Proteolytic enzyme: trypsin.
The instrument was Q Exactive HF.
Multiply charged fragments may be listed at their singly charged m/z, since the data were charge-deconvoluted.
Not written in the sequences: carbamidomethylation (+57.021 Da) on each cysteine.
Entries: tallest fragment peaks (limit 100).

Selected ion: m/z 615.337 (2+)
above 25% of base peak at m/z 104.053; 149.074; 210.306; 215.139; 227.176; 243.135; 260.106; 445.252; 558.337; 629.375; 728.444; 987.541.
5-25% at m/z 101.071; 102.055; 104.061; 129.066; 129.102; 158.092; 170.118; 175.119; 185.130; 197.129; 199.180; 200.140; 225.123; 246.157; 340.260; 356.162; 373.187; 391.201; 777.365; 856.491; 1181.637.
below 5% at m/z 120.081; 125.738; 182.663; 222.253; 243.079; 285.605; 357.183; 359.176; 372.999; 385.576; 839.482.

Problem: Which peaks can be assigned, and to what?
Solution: imm. Q at 101.071; a(1) at 102.055; imm. M at 104.053; y(1)-NH3 at 158.092; y(1) at 175.119; internal AL at 185.130; a(2) at 215.139; b(2)-H2O at 225.123; b(2) at 243.135; y(2) at 246.157; internal MQ at 260.106; b(3)-H2O at 356.162; internal MQV at 359.176; y(4) at 445.252; y(5) at 558.337; y(6) at 629.375; y(7) at 728.444; y(8)-NH3 at 839.482; y(8) at 856.491; y(9) at 987.541

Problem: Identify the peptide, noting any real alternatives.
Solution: EIMQVALAQAR
Confidence in the match: 0.99

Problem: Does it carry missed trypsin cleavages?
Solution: No.

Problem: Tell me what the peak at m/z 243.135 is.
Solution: m/z 243.135 is due to b(2), that is, the first 2 residues (EI), charge 1+.